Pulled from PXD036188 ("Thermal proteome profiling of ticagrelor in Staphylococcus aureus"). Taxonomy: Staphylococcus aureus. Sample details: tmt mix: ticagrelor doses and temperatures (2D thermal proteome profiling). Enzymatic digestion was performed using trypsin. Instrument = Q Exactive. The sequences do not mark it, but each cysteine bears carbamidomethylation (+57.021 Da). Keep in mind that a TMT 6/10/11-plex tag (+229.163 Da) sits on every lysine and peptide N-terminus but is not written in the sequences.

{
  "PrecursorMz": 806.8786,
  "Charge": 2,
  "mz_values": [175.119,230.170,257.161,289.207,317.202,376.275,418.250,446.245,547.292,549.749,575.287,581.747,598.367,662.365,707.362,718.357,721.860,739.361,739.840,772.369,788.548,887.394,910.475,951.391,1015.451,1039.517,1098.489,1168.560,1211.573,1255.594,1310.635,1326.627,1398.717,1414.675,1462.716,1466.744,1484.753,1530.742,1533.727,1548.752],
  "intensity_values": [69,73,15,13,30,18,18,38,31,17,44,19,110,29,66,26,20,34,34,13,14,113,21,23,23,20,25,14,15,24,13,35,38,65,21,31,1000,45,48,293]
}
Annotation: 175.119 (y1), 662.365 (y5), 317.202 (b1), 446.245 (b2), 575.287 (b3), 951.391 (b6), 257.161 (y2-NH3), 598.367 (y5-CH4SO), 772.369 (b5-CH4SO), 887.394 (b6-CH4SO), 1015.451 (b7-CH4SO), 289.207 (a1), 418.250 (a2), 547.292 (a3), 230.170 (whole tag)
Putative peptide: SEEM(ox)NDQM(ox)LVR
P(correct): 0.90
Modified residues: oxidation on M4 and oxidation on M8; Elemental formula: C61[13C]4H110N17[15N]O25S2; Precursor mass error: -0.6 ppm; Explained intensity: 25%; Bond coverage: 5 of 10; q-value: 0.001; Measured neutral mass: 1611.743 Da